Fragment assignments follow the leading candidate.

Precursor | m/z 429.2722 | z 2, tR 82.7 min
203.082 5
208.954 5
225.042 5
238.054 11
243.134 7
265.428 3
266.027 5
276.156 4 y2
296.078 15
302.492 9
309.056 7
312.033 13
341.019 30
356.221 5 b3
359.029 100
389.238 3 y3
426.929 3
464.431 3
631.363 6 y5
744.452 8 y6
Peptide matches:
1. ILELLEK [probable]
Precursor mass error: +3.4 ppm | Matched intensity: 11%

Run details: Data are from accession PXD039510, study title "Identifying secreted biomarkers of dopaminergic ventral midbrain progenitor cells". Species of origin: Homo sapiens. Sample conditions: method: label-free LC-MS/MS, Q Exactive HF-X. Peptides were generated by digestion with trypsin. The experiment used HCD for fragmentation.